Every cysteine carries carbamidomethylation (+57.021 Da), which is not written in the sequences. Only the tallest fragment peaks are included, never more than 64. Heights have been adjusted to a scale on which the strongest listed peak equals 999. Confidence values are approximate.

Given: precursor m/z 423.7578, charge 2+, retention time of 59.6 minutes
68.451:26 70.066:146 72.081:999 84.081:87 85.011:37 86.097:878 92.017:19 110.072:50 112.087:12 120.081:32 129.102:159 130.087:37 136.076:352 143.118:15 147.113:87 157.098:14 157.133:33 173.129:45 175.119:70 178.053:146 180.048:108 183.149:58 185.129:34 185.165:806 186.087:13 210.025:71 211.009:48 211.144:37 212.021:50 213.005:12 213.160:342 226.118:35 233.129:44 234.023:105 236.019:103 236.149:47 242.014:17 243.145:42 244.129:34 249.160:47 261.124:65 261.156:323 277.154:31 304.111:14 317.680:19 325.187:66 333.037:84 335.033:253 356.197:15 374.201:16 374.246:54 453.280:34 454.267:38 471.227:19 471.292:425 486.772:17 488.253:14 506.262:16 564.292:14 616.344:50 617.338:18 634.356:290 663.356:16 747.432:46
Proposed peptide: VLYPINK
ID confidence: firm
Not ruled out: none
PTMs: none
Chemical formula: C41H67N9O10
Calculated mass: 845.5011 Da
Share of listed intensity explained: 76%
Protein: Glucans biosynthesis protein G (opgG, Q9HUA5)
Residues: 148-154
Observed mass: 845.501 Da
What each peak is: 70.07: imm P; 72.08: imm V; 84.08: imm K-NH3; 86.10: imm L/I; 129.10: y1-H2O; 130.09: y1-NH3; 136.08: imm Y; 147.11: y1; 183.15: internal PI-CO; 185.17: a2; 211.14: internal PI; 213.16: b2; 233.13: internal YP-CO; 236.15: y4 2+; 243.15: y2-H2O; 244.13: y2-NH3; 249.16: internal LY-CO; 261.12: internal YP; 261.16: y2; 277.15: internal LY; 317.68: y5 2+; 325.19: internal PIN; 453.28: y4-H2O; 454.27: y4-NH3; 471.29: y4; 488.25: internal YPIN; 634.36: y5

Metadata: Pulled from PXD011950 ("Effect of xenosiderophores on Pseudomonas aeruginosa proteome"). Source organism: Pseudomonas aeruginosa PAO1. The study asks how Pseudomonas aeruginosa changes its proteome when it senses siderophores made by other microbes (xenosiderophores). PAO1 was grown under iron starvation with or without different xenosiderophores, and cell lysates were analysed by shotgun proteomics in biological triplicates. Cells lysed by sonication; protein precipitated with ammonium acetate in methanol, reduced, alkylated and digested with trypsin; nanoLC-MS/MS on an EASY-nLC 1000 with a Q Exactive Plus, label-free shotgun proteomics. Sample details: strain: PAO1; material: cell lysate; medium: iron-starvation medium. The proteins underwent trypsin digestion.